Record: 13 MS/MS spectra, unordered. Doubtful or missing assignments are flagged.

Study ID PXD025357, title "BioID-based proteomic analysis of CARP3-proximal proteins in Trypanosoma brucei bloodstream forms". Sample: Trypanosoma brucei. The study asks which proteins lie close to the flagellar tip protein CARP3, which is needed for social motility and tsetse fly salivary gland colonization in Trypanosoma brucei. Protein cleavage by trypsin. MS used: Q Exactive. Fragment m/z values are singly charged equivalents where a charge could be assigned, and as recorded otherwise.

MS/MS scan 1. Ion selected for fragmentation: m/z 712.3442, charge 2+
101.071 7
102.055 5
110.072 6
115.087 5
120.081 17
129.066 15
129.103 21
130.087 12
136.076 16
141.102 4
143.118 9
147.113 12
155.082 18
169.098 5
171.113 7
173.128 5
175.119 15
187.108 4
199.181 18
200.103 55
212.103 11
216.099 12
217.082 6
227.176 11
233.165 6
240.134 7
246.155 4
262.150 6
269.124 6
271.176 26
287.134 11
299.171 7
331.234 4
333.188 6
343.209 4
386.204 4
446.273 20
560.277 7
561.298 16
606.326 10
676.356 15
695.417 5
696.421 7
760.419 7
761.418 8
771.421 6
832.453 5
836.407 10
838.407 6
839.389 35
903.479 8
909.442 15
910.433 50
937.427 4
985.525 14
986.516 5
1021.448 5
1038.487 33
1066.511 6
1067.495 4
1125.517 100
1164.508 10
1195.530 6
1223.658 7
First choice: AGAVSQAYN[Deamidated]DLASR
Match confidence: 95%
Assignments:
mz,ion
175.12,y1
262.15,y2
333.19,y3
446.27,y4
561.30,y5
839.39,y7
910.43,y8
1038.49,y9
1125.52,y10
129.07,b2
200.10,b3
299.17,b4
386.20,b5
101.07,a2
271.18,a4
143.12,internal AV-CO
169.10,internal VS-H2O
171.11,internal AV
187.11,internal VS
216.10,internal SQ
269.12,internal SQA-H2O
287.13,internal SQA
136.08,Y immonium

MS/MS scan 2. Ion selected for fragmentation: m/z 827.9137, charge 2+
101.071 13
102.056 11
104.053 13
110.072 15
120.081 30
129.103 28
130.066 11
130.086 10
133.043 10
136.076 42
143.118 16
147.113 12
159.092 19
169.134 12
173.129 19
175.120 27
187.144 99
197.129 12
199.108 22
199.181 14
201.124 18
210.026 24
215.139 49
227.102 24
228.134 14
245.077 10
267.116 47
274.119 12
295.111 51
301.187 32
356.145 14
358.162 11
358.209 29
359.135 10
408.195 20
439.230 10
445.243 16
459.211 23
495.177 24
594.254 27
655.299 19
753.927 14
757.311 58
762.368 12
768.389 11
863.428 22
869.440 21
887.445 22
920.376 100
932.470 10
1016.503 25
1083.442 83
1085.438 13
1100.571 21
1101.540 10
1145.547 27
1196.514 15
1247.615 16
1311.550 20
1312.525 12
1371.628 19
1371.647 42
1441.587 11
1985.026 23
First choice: MYLFGGVVDVESPGGK
Match confidence: 85%
Assignments:
mz,ion
147.11,y1
358.21,y4
445.24,y5
887.45,y9
1100.57,y12
1247.62,y13
295.11,b2
408.20,b3
129.10,y1-H2O
130.09,y1-NH3
869.44,y9-H2O
267.12,a2
102.06,E immonium
104.05,M immonium
120.08,F immonium
136.08,Y immonium

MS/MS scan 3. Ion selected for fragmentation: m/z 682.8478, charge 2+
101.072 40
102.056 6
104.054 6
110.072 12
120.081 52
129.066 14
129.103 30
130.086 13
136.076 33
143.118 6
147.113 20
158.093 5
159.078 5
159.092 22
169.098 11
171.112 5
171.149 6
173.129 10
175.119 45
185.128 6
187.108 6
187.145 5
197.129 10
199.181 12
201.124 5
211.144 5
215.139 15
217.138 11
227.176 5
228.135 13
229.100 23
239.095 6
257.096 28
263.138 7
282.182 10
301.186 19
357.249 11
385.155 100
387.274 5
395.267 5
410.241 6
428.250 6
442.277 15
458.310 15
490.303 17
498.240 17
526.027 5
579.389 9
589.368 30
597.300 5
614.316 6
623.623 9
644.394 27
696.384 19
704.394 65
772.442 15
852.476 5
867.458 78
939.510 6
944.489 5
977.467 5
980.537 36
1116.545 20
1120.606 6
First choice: C[Pyro-carbamidomethyl]LQLYDVTTLR
Match confidence: 75%
Assignments:
mz,ion
175.12,y1
490.30,y4
589.37,y5
704.39,y6
867.46,y7
980.54,y8
257.10,b2
385.16,b3
498.24,b4
158.09,y1-NH3
229.10,a2
173.13,internal VT-CO
187.15,internal TL-CO
197.13,internal TL-H2O
201.12,internal VT
215.14,internal TL
101.07,Q immonium
136.08,Y immonium

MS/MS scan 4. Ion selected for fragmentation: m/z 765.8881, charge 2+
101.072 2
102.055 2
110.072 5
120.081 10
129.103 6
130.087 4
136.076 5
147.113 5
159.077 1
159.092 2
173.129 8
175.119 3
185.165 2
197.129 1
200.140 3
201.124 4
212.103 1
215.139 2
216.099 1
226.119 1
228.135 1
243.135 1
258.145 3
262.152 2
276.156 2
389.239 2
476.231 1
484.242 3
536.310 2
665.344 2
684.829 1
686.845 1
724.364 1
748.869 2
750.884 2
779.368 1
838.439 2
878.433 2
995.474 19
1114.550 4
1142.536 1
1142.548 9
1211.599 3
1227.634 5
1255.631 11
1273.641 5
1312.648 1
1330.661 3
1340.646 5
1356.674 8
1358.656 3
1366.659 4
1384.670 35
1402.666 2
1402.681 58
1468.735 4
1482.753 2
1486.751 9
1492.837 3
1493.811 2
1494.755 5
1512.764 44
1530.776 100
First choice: SLTNSVLIEFLEK + a calcium ion in place of two protons (+37.947 Da) (site open)
Match confidence: 40%
Assignments:
mz,ion
147.11,y1
276.16,y2
389.24,y3
536.31,y4
1330.66,y11
201.12,b2
995.47,b9
1142.54,b10
1255.63,b11
1384.67,b12
129.10,y1-H2O
130.09,y1-NH3
258.15,y2-H2O
1211.60,y10-H2O
1312.65,y11-H2O
1366.66,b12-H2O
173.13,a2
1114.55,a10
1227.63,a11
1356.67,a12
1530.78,prec
102.06,E immonium
120.08,F immonium

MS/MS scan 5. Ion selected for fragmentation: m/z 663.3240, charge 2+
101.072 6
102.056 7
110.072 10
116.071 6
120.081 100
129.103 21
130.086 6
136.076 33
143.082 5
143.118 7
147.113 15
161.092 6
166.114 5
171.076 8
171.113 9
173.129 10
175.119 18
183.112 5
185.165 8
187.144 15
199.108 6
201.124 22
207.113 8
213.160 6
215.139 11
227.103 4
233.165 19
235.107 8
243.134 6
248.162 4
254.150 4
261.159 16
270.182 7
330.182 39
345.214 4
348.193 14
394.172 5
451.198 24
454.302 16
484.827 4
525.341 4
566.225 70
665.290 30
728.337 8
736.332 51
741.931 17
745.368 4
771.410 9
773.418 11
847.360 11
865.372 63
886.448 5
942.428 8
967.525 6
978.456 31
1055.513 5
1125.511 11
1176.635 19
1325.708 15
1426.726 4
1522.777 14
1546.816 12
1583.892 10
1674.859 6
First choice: LSFLEAVN[Deamidated]GC[Carbamidomethyl]SK
Match confidence: 99%
Assignments:
mz,ion
147.11,y1
394.17,y3
451.20,y4
566.23,y5
665.29,y6
736.33,y7
865.37,y8
978.46,y9
1125.51,y10
201.12,b2
348.19,b3
129.10,y1-H2O
130.09,y1-NH3
847.36,y8-H2O
183.11,b2-H2O
330.18,b3-H2O
173.13,a2
143.12,internal AV-CO
171.11,internal AV
207.11,internal SF-CO
215.14,internal LE-CO
233.17,internal FL-CO
235.11,internal SF
243.13,internal LE
261.16,internal FL
102.06,E immonium
120.08,F immonium

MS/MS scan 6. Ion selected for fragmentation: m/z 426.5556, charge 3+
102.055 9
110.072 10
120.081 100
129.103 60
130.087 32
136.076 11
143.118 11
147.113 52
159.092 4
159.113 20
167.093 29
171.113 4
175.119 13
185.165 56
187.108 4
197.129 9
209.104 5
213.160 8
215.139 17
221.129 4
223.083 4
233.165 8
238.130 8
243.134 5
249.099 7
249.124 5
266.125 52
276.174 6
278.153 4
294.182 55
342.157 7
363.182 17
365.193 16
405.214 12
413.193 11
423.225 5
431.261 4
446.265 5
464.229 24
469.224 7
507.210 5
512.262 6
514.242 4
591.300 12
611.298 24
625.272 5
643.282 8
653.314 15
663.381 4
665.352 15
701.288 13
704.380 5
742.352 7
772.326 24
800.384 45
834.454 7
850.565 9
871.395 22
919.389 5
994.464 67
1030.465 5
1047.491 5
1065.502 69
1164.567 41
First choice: LVAH[Carbamidomethyl]FTEEFK
Match confidence: 60%
Could also be: [Carbamidomethyl]-LVAHFTEEFK [5%]
Assignments under the best match:
mz,ion
147.11,y1
294.18,y2
423.23,y3
653.31,y5
800.38,y6
994.46,y7
1065.50,y8
1164.57,y9
213.16,b2
129.10,y1-H2O
130.09,y1-NH3
405.21,y3-H2O
1047.49,y8-H2O
185.17,a2
143.12,internal VA-CO
171.11,internal VA
221.13,internal FT-CO
238.13,internal AH[Carbamidomethyl]-CO
249.12,internal FT
266.13,internal AH[Carbamidomethyl]
342.16,internal H[Carbamidomethyl]F
365.19,internal VAH[Carbamidomethyl]
413.19,internal AH[Carbamidomethyl]F
507.21,internal FTEE
512.26,internal VAH[Carbamidomethyl]F
514.24,internal AH[Carbamidomethyl]FT
102.06,E immonium
110.07,H immonium
120.08,F immonium

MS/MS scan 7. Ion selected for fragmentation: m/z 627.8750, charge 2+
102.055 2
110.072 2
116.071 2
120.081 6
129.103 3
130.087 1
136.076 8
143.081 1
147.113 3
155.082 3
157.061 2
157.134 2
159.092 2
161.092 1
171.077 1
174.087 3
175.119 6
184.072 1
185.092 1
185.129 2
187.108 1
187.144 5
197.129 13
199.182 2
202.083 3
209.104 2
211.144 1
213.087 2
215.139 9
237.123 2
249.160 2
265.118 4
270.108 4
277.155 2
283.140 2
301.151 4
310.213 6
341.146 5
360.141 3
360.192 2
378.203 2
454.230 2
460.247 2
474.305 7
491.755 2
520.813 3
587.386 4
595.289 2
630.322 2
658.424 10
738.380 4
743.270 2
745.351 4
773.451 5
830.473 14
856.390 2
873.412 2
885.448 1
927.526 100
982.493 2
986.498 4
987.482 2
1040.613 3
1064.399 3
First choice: no confident match

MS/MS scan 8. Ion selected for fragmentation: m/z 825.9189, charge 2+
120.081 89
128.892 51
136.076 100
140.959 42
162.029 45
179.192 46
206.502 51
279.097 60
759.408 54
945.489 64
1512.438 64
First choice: YDLAEIWPC[Carbamidomethyl]ILEK at M+1
Match confidence: 90%
Assignments:
mz,ion
759.41,y6
945.49,y7
279.10,b2
136.08,Y immonium

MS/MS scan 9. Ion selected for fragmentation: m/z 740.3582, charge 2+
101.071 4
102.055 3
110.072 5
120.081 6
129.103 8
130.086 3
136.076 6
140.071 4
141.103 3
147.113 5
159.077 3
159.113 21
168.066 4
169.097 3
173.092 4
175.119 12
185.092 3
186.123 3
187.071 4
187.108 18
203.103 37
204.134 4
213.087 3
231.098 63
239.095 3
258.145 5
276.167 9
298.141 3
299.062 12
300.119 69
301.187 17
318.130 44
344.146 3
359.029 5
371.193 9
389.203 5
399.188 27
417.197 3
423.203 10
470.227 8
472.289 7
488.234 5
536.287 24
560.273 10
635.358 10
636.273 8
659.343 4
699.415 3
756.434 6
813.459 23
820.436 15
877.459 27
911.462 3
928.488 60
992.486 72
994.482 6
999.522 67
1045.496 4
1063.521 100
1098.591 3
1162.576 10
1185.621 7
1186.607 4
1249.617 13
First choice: TESVAN[Deamidated]GGQVLM[Oxidation]TR
Match confidence: 99%
Assignments:
mz,ion
175.12,y1
276.17,y2
423.20,y3
536.29,y4
635.36,y5
820.44,y7
877.46,y8
992.49,y9
1063.52,y10
1249.62,y12
231.10,b2
318.13,b3
417.20,b4
488.23,b5
472.29,y4-CH4SO
699.42,y6-CH4SO
756.43,y7-CH4SO
813.46,y8-CH4SO
928.49,y9-CH4SO
999.52,y10-CH4SO
1098.59,y11-CH4SO
1185.62,y12-CH4SO
213.09,b2-H2O
300.12,b3-H2O
399.19,b4-H2O
470.23,b5-H2O
203.10,a2
389.20,a4
159.08,internal AN[Deamidated]-CO
159.11,internal SV-CO
169.10,internal SV-H2O
187.07,internal AN[Deamidated]
187.11,internal SV
258.15,internal SVA
101.07,Q immonium
102.06,E immonium

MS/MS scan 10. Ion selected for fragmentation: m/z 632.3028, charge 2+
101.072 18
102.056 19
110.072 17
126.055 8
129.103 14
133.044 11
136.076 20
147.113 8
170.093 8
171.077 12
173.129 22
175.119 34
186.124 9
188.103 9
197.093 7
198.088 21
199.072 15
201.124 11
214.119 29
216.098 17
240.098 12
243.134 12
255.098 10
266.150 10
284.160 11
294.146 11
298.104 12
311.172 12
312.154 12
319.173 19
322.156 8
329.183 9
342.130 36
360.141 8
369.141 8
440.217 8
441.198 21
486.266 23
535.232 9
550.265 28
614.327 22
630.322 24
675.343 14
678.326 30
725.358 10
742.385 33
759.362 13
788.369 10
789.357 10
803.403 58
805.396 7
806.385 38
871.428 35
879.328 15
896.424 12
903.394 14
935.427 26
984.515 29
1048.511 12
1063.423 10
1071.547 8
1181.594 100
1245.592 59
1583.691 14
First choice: QSLEQQS[Formyl]LM[Oxidation]R
Match confidence: 90%
Assignments:
mz,ion
175.12,y1
322.16,y2
550.27,y4
678.33,y5
806.39,y6
935.43,y7
1048.51,y8
216.10,b2
329.18,b3
486.27,y4-CH4SO
614.33,y5-CH4SO
742.39,y6-CH4SO
788.37,y6-H2O
789.36,y6-NH3
871.43,y7-CH4SO
984.52,y8-CH4SO
1071.55,y9-CH4SO
198.09,b2-H2O
199.07,b2-NH3
311.17,b3-H2O
312.15,b3-NH3
440.22,b4-H2O
441.20,b4-NH3
101.07,a1
188.10,a2
102.06,E immonium

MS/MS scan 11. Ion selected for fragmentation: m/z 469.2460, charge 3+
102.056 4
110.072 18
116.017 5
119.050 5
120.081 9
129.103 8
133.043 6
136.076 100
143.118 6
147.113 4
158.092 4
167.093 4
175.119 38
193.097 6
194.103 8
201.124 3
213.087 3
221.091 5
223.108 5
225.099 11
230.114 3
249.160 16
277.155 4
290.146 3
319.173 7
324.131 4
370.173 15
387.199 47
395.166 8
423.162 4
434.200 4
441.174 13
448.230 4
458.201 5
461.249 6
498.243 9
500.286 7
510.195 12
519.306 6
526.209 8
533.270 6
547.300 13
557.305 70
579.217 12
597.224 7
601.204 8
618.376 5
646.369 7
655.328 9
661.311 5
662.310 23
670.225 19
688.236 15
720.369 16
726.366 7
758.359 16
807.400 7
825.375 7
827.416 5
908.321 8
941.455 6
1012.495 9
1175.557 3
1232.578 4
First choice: RFSGVVPYHEGR at M+2
Match confidence: 99%
Assignments:
mz,ion
175.12,y1
498.24,y4
661.31,y5
758.36,y6
448.23,b4
547.30,b5
646.37,b6
158.09,y1-NH3
519.31,a5
618.38,a6
324.13,internal HEG
102.06,E immonium
110.07,H immonium
120.08,F immonium
136.08,Y immonium
662.31,y5 M+1

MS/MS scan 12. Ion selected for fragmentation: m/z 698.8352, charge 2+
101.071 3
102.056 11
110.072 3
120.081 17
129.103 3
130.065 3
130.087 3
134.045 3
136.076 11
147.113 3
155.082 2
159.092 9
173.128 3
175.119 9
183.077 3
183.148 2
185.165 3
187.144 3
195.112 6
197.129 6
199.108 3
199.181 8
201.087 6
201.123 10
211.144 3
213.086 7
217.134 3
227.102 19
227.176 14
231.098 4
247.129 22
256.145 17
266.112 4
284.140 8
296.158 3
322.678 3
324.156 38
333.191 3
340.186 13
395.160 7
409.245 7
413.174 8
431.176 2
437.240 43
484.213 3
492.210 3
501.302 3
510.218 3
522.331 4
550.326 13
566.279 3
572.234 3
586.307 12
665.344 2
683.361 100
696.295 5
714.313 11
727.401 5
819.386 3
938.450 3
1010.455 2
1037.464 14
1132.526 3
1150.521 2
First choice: EATEPWPPELLD
Match confidence: 99%
Assignments:
mz,ion
134.05,y1
247.13,y2
586.31,y5
683.36,y6
201.09,b2
431.18,b4
714.31,b6
1037.46,b9
665.34,y6-H2O
183.08,b2-H2O
413.17,b4-H2O
510.22,b5-H2O
696.30,b6-H2O
1132.53,b10-H2O
102.06,a1
324.16,internal PPE
340.19,internal PEL
437.24,internal PPEL
550.33,internal PPELL
159.09,W immonium

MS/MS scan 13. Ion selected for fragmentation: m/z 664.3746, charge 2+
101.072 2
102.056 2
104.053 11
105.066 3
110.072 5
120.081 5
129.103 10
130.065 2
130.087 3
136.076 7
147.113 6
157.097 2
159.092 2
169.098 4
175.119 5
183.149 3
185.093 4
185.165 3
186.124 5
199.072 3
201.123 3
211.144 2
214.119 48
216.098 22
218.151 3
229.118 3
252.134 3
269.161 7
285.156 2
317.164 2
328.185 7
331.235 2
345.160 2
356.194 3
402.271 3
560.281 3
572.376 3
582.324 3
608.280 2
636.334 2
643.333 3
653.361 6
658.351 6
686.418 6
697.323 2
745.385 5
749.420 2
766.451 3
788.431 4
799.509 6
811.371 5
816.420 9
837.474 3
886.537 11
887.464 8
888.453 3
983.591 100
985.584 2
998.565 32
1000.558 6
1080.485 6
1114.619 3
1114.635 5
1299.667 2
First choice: SQIPLSVEQLGR at M+1
Match confidence: 30%
Assignments:
mz,ion
175.12,y1
788.43,y7
998.57,y9
216.10,b2
199.07,b2-NH3
101.07,Q immonium
102.06,E immonium